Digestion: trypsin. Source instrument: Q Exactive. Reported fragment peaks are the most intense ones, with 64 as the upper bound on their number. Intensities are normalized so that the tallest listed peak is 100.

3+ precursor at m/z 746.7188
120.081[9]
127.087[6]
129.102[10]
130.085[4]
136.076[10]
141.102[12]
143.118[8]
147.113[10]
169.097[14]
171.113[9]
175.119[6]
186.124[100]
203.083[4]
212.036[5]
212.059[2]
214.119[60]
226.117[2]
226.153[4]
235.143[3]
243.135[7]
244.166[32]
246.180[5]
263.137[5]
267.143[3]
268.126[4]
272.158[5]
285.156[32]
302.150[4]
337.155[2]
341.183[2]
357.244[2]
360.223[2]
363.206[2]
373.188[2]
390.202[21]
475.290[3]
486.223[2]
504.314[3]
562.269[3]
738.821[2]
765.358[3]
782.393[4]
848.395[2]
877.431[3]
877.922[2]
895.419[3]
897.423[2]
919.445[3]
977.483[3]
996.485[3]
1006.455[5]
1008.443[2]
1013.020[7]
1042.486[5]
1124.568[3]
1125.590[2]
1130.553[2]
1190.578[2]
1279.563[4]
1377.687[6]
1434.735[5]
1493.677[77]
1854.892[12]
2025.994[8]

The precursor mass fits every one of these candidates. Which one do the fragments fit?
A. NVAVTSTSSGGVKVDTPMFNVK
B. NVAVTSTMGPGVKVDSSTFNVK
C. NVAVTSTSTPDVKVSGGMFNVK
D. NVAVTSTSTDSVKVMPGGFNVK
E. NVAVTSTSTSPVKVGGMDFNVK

B. Count of matched b and y ions: 9 for A, 13 for B, 9 for C, 9 for D and 9 for E.

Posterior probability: 99%
Assigned peaks: imm. F at 120.081, y1-H2O at 129.102, y1-NH3 at 130.085, internal VA-CO at 143.118, y1 at 147.113, internal VA at 171.113, a2 at 186.124, b2 at 214.119, y2 at 246.180, b3-H2O at 267.143, b3-NH3 at 268.126, internal AVT at 272.158, b3 at 285.156, y3 at 360.223, y7-NH3 at 765.358, y7 at 782.393, y17 2+ at 877.431, y8 at 897.423, y18-NH3 2+ at 919.445, y19 2+ at 977.483, y9 at 996.485, y20 2+ at 1013.020, y10 at 1124.568, y14 at 1434.735, y18 at 1854.892